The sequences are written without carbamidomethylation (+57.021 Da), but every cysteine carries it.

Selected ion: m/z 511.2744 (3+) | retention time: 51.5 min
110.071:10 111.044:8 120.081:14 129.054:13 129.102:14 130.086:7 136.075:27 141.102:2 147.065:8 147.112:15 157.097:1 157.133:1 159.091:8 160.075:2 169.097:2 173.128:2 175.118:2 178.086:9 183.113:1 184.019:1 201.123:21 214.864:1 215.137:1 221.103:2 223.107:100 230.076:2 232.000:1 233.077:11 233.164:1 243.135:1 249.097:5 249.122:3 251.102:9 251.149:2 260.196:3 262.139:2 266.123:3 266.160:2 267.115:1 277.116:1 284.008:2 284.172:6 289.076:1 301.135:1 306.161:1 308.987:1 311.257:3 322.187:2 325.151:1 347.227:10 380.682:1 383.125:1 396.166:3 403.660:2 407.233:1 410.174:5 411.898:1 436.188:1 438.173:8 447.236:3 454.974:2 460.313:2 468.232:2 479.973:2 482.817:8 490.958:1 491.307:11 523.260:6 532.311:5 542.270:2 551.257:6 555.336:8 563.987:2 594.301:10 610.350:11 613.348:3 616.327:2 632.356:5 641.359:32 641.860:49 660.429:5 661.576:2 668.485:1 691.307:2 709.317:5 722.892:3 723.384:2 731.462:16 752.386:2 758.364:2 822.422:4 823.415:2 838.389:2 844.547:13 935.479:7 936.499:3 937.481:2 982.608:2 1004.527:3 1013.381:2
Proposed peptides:
1. SYGN[Deamidated]GAHLASILSLK: very strong
Molecular formula: C68H110N18O22
Calculated monoisotopic mass: 1530.8042 Da
Share of listed intensity explained: 60%
Bond coverage: 11 of 14
Protein: Regenerating islet-derived protein 4 (REG4, Q9BYZ8)
Residues: 60-74
Species: Homo sapiens
Order not shown by the fragments: G3-N4, G5-A6, S10-I11
Peak assignments: {"110.071": "imm. H", "129.102": "y1-H2O", "130.086": "y1-NH3", "136.075": "imm. Y", "147.112": "y1", "173.128": "SI-CO internal", "183.113": "SI-H2O internal", "201.123": "SI internal", "223.107": "a2", "230.076": "GN[Deamidated]G internal", "251.102": "b2", "251.149": "HL internal", "260.196": "y2", "266.123": "GAH internal", "322.187": "AHL internal", "347.227": "y3", "460.313": "y4", "491.307": "y9^2", "555.336": "y11^2", "632.356": "y13-H2O^2", "641.359": "y13^2", "641.860": "y13^2 M+1", "660.429": "y6", "722.892": "y14^2", "731.462": "y7", "844.547": "y8"}

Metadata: Sampled organism(s): Homo sapiens. Precursor fragmentation: HCD.